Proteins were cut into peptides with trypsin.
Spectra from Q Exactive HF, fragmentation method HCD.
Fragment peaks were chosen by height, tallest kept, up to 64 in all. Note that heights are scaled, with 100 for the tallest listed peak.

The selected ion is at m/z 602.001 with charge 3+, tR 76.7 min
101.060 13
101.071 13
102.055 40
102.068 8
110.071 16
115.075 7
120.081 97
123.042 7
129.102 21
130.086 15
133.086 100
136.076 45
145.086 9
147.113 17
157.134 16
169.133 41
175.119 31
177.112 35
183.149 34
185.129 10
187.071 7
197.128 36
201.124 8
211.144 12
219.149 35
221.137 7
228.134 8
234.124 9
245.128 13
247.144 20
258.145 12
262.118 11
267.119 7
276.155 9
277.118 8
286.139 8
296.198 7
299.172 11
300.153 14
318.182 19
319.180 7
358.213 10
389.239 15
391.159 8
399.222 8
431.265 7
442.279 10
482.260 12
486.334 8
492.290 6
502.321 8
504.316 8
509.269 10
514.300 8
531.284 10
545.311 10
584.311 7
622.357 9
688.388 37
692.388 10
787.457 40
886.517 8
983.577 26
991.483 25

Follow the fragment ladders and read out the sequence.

The neutral mass of the precursor (m/z 602.001, 3+) is 1802.981 Da.

From a start of water plus a proton (19.018), the y ions read from the C-terminal end:
y1 147.113: +128.095 = K
y2 276.155: +129.042 = E
y3 389.239: +113.084 = L/I
y4 502.321: +113.082 = L/I
y? 688.388: +186.067 = a gap that may be W, or A + D, or E + G (this step gives no order)
y? 787.457: +99.069 = V
y? 886.517: +99.060 = V
y? 983.577: +97.060 = P
Remaining mass between the last y ion and MH+: 820.41 = a gap (residues unknown)

Take a proton (1.007) as the start and read the b series from the N-terminus:
b2 247.144: +246.137 = a gap that may be F + V (this step gives no order)
b3 318.182: +71.038 = A
b4 431.265: +113.083 = L/I
b5 545.311: +114.046 = N

The complement of y 983.577 lies 276.11 from b 545.311: a gap that may be E + F (this step gives no order)

Reading, N- to C-terminus: (246.137 Da)ALN(276.11 Da)PVV(186.067 Da)LLEK (unresolved stretches are given as masses). Any L could be I.

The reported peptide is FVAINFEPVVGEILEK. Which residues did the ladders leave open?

Gap 246.137 -> FV (246.137)
Gap 276.11 -> FE (276.111)
Gap 186.067 -> GE (186.064)
Its calculated mass is 1802.982 Da, and the precursor gives 1802.981.

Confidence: 99%
Ion assignments:
m/z 147.11: y1
m/z 276.16: y2
m/z 389.24: y3
m/z 502.32: y4
m/z 688.39: y6
m/z 787.46: y7
m/z 886.52: y8
m/z 983.58: y9
m/z 492.29: y9²⁺
m/z 247.14: b2
m/z 318.18: b3
m/z 431.27: b4
m/z 545.31: b5
m/z 129.10: y1-H2O
m/z 130.09: y1-NH3
m/z 258.15: y2-H2O
m/z 219.15: a2
m/z 286.14: internal VGE
m/z 296.20: internal PVV
m/z 299.17: internal AIN
m/z 300.15: internal GEI
m/z 391.16: internal NFE
m/z 399.22: internal VGEI
m/z 482.26: internal PVVGE
m/z 102.06: imm(E)
m/z 120.08: imm(F)